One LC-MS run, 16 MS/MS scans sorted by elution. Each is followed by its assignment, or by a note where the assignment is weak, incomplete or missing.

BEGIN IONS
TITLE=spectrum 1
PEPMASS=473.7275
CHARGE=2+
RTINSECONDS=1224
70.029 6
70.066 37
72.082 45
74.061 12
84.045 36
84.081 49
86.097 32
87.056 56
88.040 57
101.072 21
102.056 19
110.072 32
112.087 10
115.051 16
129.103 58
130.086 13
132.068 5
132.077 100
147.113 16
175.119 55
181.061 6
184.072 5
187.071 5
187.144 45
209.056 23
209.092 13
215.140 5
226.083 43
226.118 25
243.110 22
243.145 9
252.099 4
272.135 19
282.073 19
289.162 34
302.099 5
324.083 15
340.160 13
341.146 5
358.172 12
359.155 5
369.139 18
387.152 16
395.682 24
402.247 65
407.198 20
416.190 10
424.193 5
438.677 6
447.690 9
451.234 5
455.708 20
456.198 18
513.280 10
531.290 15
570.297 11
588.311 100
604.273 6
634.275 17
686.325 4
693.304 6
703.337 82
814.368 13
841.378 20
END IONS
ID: NQDGEINR with an M+1 precursor (very likely)
Identified fragments:
588.311  y5
703.337  y6
402.247  y3
88.040  Imm-D
87.056  a1
175.119  y1
226.083  b2-NH3
84.045  Imm-E-H2O
289.162  y2
86.097  Imm-L/I
243.110  b2
101.072  Imm-Q
407.198  y7-H2O^2
272.135  y2-NH3
102.056  Imm-E
531.290  y4
814.368  y7-NH3
570.297  y5-H2O
513.280  y4-H2O
112.087  Imm-R-NH3
302.099  internal-DGE

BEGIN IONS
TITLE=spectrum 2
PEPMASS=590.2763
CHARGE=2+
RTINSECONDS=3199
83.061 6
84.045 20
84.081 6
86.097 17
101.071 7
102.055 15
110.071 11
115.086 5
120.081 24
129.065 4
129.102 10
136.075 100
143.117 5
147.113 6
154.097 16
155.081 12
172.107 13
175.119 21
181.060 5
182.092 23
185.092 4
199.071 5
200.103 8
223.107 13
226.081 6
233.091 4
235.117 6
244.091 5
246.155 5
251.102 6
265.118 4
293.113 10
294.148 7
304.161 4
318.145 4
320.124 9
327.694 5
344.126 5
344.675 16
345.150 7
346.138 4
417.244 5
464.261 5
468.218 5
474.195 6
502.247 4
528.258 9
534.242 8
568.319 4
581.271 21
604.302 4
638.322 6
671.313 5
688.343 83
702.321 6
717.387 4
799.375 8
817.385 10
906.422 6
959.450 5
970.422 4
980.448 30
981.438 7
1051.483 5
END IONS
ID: QAYEPC(pam)LER (likely)
Identified fragments:
136.075  Imm-Y
688.343  y5
980.448  y7
182.092  b2-H2O
581.271  precursor-H2O^2
175.119  y1
84.045  Imm-E-H2O
86.097  Imm-L/I
344.675  y5^2
102.055  Imm-E
172.107  a2
293.113  internal-YE
817.385  y6
799.375  y6-H2O
200.103  b2
345.150  b3-H2O
101.071  a1
474.195  b4-H2O
417.244  y3
671.313  y5-NH3
1051.483  y8
304.161  y2
265.118  internal-YE-CO
346.138  b3-NH3

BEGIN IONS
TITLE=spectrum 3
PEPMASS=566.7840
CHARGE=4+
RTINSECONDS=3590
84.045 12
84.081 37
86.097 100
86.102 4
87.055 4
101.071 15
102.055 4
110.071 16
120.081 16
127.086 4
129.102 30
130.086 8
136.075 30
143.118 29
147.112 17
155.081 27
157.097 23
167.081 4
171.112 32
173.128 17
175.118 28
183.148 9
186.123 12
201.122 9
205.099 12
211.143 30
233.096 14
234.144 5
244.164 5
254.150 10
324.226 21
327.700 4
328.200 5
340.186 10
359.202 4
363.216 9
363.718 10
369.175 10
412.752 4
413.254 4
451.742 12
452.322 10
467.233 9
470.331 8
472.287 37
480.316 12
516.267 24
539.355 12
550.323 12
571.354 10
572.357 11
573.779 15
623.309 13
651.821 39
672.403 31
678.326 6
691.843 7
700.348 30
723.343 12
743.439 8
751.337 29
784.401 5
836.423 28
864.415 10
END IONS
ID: RFESSSGLPGVDETGQTRPSR with an M+1 precursor (very likely)
Identified fragments:
86.097  Imm-L/I
651.821  y12^2
700.348  y13^2
751.337  b7
836.423  a8
175.118  y1
516.267  y9^2
120.081  Imm-F
573.779  y10^2
101.071  Imm-Q
623.309  y11^2
723.343  a7
84.045  Imm-E-H2O
451.742  y8^2
254.150  internal-PGV
864.415  b8
369.175  internal-PGVD
467.233  y13^3
784.401  y7-NH3
102.055  Imm-E
359.202  y3

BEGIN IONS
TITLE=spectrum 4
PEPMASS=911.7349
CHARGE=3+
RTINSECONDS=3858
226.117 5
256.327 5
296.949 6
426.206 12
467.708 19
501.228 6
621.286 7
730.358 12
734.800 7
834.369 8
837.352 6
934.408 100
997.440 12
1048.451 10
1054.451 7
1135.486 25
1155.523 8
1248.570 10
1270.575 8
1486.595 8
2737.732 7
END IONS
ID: RGPN(deam)YTSGYGTNSELSNPSETESER (very likely)
Identified fragments:
934.408  y8
1135.486  y10
467.708  y8^2
426.206  b4
997.440  b9
1048.451  y9
1248.570  y11
1155.523  b11
834.369  b8
1054.451  b10
734.800  b14-NH3^2
621.286  y5
837.352  y7

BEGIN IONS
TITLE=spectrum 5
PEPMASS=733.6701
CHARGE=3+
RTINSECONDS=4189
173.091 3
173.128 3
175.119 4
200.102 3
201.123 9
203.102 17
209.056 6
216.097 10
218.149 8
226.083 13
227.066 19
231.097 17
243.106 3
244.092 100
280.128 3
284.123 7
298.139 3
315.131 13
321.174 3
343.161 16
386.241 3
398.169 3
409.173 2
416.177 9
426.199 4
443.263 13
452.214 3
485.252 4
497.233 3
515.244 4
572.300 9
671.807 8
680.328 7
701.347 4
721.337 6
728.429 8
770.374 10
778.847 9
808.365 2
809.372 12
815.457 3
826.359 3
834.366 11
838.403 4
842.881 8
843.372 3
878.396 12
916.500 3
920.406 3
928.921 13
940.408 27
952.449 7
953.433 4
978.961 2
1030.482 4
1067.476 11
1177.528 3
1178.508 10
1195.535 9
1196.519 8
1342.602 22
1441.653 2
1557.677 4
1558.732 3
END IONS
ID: N(deam)QVTAQDVFQDNHEEGPAAK (very likely) or NQ(deam)VTAQDVFQDNHEEGPAAK (long shot)
Identified fragments for the leading candidate:
244.092  b2
1342.602  y12
227.066  b2-NH3
343.161  b3
226.083  b2-H2O
928.921  y17^2
443.263  y5
315.131  internal-AQD
878.396  y16^2
1067.476  y10
834.366  y15-NH3^2
1178.508  y11-NH3
216.097  a2
416.177  internal-TAQD
778.847  y14^2
572.300  y6
201.123  y2-NH3
1195.535  y11
218.149  y2
671.807  y12^2
842.881  y15^2
952.449  y9
284.123  internal-EGP
721.337  y13^2
701.347  y7
515.244  b5
426.199  b4-H2O
838.403  y8
386.241  y4
1177.528  y11-H2O
200.102  internal-AQ
497.233  b5-H2O
920.406  y17-NH3^2
173.091  internal-TA
1441.653  y13

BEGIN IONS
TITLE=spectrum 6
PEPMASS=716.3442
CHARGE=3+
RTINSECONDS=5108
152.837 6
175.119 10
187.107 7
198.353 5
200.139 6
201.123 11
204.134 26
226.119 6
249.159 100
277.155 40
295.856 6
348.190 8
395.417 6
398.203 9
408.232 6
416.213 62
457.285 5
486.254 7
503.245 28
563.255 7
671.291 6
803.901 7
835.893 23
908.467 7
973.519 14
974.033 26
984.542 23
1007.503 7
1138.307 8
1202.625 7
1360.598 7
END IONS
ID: YIAEPSM(ox)HSMPAVTLSPN(deam)GK (toss-up) or YIAEPSMHSM(ox)PAVTLSPN(deam)GK (long shot)
Identified fragments for the leading candidate:
249.159  a2
416.213  y4
277.155  b2
503.245  y5
204.134  y2
835.893  y16^2
984.542  y10
201.123  internal-VT
398.203  y4-H2O
348.190  b3
803.901  y16-CH4SO^2
187.107  y2-NH3

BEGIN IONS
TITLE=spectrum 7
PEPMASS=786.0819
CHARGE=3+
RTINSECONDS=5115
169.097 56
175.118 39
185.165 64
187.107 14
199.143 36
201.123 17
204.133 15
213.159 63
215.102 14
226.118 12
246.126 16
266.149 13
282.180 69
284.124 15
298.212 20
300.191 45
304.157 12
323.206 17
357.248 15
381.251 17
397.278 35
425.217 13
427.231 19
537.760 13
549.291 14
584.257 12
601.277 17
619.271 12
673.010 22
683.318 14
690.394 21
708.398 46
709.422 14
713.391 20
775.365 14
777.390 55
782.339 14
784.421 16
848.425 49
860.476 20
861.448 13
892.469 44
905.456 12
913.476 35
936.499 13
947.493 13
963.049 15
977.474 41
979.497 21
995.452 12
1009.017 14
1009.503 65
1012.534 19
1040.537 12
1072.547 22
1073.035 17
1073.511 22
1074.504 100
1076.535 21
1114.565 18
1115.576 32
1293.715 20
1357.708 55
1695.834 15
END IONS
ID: VLSVC(pam)PSNKPAIVEAGGM(ox)QALGK (toss-up)
Identified fragments:
282.180  b3-H2O
185.165  a2
213.159  b2
1357.708  y14
777.390  y8
848.425  y9
300.191  b3
892.469  y18^2
977.474  y10
913.476  y10-CH4SO
1072.547  y21^2
979.497  y19^2
690.394  b13^2
1076.535  y11
713.391  y8-CH4SO
860.476  y18-CH4SO^2
1293.715  y14-CH4SO
427.231  internal-PSNK
1012.534  y11-CH4SO
381.251  b4-H2O
204.133  y2
187.107  y2-NH3
947.493  y19-CH4SO^2
1040.537  y21-CH4SO^2

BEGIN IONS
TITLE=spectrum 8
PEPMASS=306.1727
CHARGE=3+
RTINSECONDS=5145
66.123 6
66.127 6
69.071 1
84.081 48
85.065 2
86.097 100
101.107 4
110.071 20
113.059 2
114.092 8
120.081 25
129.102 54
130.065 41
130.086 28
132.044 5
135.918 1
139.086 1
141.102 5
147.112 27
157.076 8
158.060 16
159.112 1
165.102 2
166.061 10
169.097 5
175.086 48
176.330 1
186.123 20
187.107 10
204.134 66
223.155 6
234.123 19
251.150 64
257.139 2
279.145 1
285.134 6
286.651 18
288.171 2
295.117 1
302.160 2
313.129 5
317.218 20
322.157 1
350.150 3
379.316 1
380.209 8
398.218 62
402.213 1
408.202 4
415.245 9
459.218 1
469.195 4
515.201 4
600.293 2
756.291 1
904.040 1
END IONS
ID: LHYWIGK (near certain)
Identified fragments:
86.097  Imm-L/I
204.134  y2
251.150  b2
129.102  y1-H2O
84.081  Imm-K-NH3
130.086  y1-NH3
147.112  y1
186.123  y2-H2O
317.218  y3
110.071  Imm-H
187.107  y2-NH3
223.155  a2
101.107  Imm-K
350.150  internal-YW
600.293  b4
159.112  y3^2
402.213  y6^2

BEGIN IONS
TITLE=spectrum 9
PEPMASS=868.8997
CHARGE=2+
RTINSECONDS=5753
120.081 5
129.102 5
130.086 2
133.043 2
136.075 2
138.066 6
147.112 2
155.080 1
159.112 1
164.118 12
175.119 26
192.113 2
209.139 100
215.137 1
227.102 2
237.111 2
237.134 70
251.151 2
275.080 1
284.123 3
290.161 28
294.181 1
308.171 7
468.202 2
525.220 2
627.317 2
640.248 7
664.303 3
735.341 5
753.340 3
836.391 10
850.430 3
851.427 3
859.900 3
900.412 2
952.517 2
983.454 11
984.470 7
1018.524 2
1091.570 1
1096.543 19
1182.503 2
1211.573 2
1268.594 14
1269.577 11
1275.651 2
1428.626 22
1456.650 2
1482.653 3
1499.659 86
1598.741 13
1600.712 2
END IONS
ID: HVAC(cam)GDLFTAC(cam)LTDR with an M+1 precursor (near certain)
Identified fragments:
209.139  a2
1499.659  y13
237.134  b2
290.161  b3-H2O
175.119  y1
1428.626  y12
1096.543  y9
1268.594  y11
1598.741  y14
983.454  y8
836.391  y7
308.171  b3
640.248  b6
735.341  y6
120.081  Imm-F
664.303  y5
753.340  b7
1482.653  y13-NH3
468.202  b4
1211.573  y10
133.043  Imm-C(cam)
525.220  b5
900.412  b8
215.137  internal-LT

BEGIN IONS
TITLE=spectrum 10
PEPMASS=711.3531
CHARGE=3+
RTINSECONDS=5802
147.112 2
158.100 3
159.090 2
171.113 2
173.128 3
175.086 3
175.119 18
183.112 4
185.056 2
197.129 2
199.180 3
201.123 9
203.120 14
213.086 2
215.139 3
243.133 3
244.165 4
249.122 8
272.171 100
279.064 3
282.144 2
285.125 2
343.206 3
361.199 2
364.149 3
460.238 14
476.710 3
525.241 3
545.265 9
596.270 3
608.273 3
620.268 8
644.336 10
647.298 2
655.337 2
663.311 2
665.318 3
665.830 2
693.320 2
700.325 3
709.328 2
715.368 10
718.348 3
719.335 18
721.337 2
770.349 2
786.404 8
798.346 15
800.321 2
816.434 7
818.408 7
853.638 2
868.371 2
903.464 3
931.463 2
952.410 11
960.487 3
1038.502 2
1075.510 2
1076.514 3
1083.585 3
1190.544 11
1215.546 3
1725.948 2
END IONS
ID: IETDHW(ox)PGPPSLAAVGTDPR (likely)
Identified fragments:
272.171  y2
175.119  y1
798.346  b6
952.410  b8
644.336  y6
715.368  y7
545.265  y5
201.123  internal-SL
786.404  y8
183.112  internal-SL-H2O
173.128  internal-SL-CO
525.241  b9^2
1215.546  b11-H2O
608.273  b11-H2O^2
215.139  a2
243.133  b2
700.325  b13-H2O^2
1083.585  y11
596.270  b5
476.710  b8^2
709.328  b13^2
282.144  internal-PPS
770.349  a6
213.086  internal-DP
171.113  internal-AV
159.090  Imm-W

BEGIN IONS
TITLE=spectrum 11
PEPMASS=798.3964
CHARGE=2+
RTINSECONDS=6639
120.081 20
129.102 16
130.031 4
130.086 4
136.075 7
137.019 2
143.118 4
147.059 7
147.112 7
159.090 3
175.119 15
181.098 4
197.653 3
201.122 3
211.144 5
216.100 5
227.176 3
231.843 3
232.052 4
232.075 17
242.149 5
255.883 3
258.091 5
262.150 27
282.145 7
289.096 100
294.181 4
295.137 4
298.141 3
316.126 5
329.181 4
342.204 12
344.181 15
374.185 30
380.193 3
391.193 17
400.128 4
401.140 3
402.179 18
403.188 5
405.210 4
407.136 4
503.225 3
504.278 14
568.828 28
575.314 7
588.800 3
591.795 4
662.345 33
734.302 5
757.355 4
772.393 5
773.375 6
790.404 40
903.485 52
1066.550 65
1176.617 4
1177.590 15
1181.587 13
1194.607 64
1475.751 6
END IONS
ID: C(pam)GGIQYLQSAIESR (likely)
Identified fragments:
289.096  b3
1066.550  y9
1194.607  y10
903.485  y8
790.404  y7
662.345  y6
374.185  a4
262.150  y2
402.179  b4
391.193  y3
232.075  b2
175.119  y1
1177.590  y10-NH3
504.278  y4
136.075  Imm-Y
575.314  y5
147.059  a1
773.375  y7-NH3
772.393  y7-H2O
216.100  internal-QS
242.149  internal-IQ
405.210  internal-IQY
329.181  internal-LQS
588.800  y10-H2O^2

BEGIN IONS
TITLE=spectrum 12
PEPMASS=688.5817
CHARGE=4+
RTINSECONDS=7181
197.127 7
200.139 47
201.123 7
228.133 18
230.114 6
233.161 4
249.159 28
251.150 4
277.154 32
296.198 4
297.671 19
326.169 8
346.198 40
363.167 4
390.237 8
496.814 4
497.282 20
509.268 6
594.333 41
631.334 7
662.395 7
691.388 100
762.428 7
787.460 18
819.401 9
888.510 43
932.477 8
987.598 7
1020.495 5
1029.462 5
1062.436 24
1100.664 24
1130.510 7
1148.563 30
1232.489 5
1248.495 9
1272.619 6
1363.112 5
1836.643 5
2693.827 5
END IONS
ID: QNSHFSTMEWPIDGGTSLAPPPPQR with an M+1 precursor (very likely)
Identified fragments:
691.388  y6
594.333  y5
346.198  y6^2
1062.436  b9
497.282  y4
297.671  y5^2
1248.495  b10
326.169  internal-PID
762.428  y7
201.123  internal-SL

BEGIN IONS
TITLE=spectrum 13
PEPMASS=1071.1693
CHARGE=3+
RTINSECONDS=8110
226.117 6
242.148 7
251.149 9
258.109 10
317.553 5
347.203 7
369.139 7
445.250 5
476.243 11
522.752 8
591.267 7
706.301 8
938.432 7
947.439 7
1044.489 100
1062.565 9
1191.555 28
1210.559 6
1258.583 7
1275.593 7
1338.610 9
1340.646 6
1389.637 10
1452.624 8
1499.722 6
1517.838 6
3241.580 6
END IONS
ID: QQEFEQKEEVLQELNM(ox)FPQLDDEATR with an M+1 precursor (very likely)
Identified fragments:
1044.489  y9
1191.555  y10
476.243  y4
258.109  internal-QE
1338.610  y11
1452.624  y12
522.752  y9^2
706.301  y6
1258.583  b10-NH3
591.267  y5
347.203  y3
947.439  y8
1275.593  b10
242.148  internal-LQ
369.139  b3-NH3
1499.722  b12-NH3
226.117  internal-PQ

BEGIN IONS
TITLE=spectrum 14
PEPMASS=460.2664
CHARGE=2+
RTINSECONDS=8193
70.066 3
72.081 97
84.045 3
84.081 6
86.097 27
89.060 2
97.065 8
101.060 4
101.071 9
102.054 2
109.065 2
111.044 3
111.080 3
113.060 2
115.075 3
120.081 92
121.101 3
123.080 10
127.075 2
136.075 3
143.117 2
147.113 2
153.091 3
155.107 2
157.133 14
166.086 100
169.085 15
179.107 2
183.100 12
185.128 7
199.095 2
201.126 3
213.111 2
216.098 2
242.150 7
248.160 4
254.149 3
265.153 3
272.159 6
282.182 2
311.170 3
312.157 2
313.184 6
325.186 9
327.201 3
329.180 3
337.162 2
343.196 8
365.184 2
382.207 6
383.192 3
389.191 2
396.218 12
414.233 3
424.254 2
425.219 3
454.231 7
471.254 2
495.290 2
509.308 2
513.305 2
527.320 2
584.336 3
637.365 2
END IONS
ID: ALQSLAAVF (near certain)
Identified fragments:
166.086  y1
72.081  Imm-V
120.081  Imm-F
86.097  Imm-L/I
157.133  a2
101.071  Imm-Q
343.196  internal-SLAA
185.128  b2
242.150  internal-LQ
272.159  internal-SLA
313.184  b3
382.207  b4-H2O
383.192  b4-NH3
254.149  internal-SLA-H2O
265.153  y2
584.336  b6
329.180  internal-LQS
311.170  internal-LQS-H2O
84.045  Imm-Q-NH3
216.098  internal-QS
637.365  b7-H2O
495.290  b5-H2O
513.305  b5

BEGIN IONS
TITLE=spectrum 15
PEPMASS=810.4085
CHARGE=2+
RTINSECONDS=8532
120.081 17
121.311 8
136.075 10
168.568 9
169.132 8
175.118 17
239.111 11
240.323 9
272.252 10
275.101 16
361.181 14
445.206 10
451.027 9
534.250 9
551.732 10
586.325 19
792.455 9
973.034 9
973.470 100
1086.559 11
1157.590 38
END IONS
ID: no reliable match

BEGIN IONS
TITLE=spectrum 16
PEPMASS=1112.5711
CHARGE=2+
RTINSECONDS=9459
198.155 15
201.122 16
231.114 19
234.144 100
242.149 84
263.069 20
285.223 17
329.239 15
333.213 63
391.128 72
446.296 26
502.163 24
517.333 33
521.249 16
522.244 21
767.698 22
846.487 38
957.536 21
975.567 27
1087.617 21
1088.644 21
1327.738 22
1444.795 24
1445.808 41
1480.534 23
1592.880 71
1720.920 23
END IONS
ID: IQM(ox)DQFTQQLQSLEALVSK with an M+1 precursor (very likely)
Identified fragments:
234.144  y2
242.149  b2
391.128  internal-QM(ox)D
333.213  y3
1445.808  y13 iso1
846.487  y8
517.333  y5
446.296  y4
1444.795  y13
263.069  internal-M(ox)D
201.122  internal-SL

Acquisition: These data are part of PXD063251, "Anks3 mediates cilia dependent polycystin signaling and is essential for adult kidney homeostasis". The sample comes from Mus musculus. The study asks how Anks3 mediates cilia-dependent polycystin signaling in the kidney. Anks3 was immunoprecipitated from primary kidney cell cultures of an inducible Pkd1 conditional mouse line, with (Pkd1 knockout) or without (wild type) in vitro doxycycline induction, three mice each. The Anks3 interactors and phosphorylation changes were compared by label-free proteomics. The sample: strain: Pkd1 flox/flox; Pax8rtTA; TetOCre; material: primary kidney cell culture; extract: anti-Anks3 immunoprecipitate, 75 kDa gel band. The peptides come from proteins digested with trypsin. The spectra were recorded on Q Exactive Plus.